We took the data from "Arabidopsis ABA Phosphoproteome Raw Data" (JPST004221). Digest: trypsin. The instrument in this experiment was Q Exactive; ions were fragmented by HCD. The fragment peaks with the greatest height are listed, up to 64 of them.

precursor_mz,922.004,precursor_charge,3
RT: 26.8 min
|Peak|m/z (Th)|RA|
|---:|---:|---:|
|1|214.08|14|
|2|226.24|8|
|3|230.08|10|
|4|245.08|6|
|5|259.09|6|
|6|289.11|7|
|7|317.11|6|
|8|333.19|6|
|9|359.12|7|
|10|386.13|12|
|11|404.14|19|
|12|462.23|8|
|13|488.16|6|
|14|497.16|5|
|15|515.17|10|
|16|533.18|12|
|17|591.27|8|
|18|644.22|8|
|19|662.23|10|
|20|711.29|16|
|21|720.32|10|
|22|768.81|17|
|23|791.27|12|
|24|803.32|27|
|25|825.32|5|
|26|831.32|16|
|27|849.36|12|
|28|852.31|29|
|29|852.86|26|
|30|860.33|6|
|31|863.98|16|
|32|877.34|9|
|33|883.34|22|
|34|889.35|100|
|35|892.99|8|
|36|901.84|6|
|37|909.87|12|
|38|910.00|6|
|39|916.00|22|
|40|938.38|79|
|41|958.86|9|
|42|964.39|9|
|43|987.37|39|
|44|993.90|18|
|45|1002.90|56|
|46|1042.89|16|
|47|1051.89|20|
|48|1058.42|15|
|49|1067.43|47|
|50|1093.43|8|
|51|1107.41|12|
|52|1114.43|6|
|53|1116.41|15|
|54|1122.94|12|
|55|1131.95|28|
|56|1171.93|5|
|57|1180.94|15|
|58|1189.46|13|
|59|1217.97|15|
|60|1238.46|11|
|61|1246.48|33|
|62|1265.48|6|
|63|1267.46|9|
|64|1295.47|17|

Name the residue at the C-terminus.
R (arginine).

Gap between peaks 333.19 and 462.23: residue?
The match is glutamate (E): gap 129.04, residue mass 129.04.

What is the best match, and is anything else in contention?
SSGGDEEEGNVS[+79.9663]DRGDEDEEEEASR
Estimated probability: 0.99

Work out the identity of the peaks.
214.08 → b3-H2O
230.08 → internal GGD
245.08 → internal DE
259.09 → internal EE
289.11 → b4
317.11 → internal SGGD
333.19 → y3
359.12 → internal GGDE
386.13 → b5-H2O
404.14 → b5
462.23 → y4
515.17 → b6-H2O
533.18 → b6
591.27 → y5
644.22 → b7-H2O
662.23 → b7
711.29 → y12^2
720.32 → y6
768.81 → y13^2
791.27 → b8
803.32 → y14-H3PO4^2
849.36 → y7
852.31 → y14^2
852.86 → y15-H3PO4^2
863.98 → y23^3
889.35 → precursor-H3PO4^3
892.99 → y24^3
901.84 → y15^2
909.87 → y16-H3PO4^2
916.00 → precursor-H2O^3
938.38 → y17-H3PO4^2
958.86 → y16^2
964.39 → y8
987.37 → y17^2
1002.90 → y18-H3PO4^2
1042.89 → y18-H2O^2
1051.89 → y18^2
1067.43 → y19-H3PO4^2
1093.43 → y9
1107.41 → y19-H2O^2
1116.41 → y19^2
1131.95 → y20-H3PO4^2
1171.93 → y20-H2O^2
1180.94 → y20^2
1189.46 → y21-H3PO4^2
1217.97 → y22-H3PO4^2
1238.46 → y21^2
1265.48 → y11